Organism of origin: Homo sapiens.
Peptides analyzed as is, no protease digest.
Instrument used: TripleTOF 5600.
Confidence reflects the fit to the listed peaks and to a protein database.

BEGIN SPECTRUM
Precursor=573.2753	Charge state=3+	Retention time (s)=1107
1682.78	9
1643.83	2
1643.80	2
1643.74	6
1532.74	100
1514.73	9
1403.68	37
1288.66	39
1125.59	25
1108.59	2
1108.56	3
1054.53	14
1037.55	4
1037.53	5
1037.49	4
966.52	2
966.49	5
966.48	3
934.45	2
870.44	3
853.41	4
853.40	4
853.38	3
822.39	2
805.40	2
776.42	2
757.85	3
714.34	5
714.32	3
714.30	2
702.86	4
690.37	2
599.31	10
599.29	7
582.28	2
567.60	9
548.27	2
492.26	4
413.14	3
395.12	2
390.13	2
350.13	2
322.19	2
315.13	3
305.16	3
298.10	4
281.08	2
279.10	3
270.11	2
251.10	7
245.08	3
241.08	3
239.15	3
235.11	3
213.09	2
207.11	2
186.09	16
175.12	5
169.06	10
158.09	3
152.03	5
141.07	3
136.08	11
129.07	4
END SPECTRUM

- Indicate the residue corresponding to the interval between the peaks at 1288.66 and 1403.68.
  Here the gap is 115.02, a match for aspartate (D) with its residue mass of 115.03.

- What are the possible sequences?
  GQEDYAAIRDNYFR
Match confidence: 0.99
Alternatives: none in contention

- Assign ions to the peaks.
  m/z 175.12: y1
m/z 322.19: y2
m/z 599.29: y4
m/z 714.32: y5
m/z 870.44: y6
m/z 492.26: y7^2
m/z 1054.53: y8
m/z 1125.59: y9
m/z 1288.66: y10
m/z 1403.68: y11
m/z 1532.74: y12
m/z 186.09: b2
m/z 315.13: b3
m/z 305.16: y2-17
m/z 582.28: y4-17
m/z 853.40: y6-17
m/z 966.48: y7-17
m/z 1037.53: y8-17
m/z 1108.56: y9-17
m/z 1514.73: y12-18
m/z 757.85: y12-18^2
m/z 1643.74: y13-17
m/z 822.39: y13-17^2
m/z 169.06: b2-17
m/z 298.10: b3-17
m/z 413.14: b4-17
m/z 158.09: a2
m/z 567.60: precursor-17^3
m/z 207.11: internal YA-28
m/z 235.11: internal YA
m/z 245.08: internal ED
m/z 251.10: internal DY-28
m/z 279.10: internal DY
m/z 350.13: internal DYA
m/z 136.08: immonium Y

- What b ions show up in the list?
  b2 and b3.

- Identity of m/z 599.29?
  m/z 599.29: y4, the last 4 residues (NYFR), charge 1+.

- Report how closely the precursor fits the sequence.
  A theoretical m/z of 573.2691 puts the error at +10.7 ppm.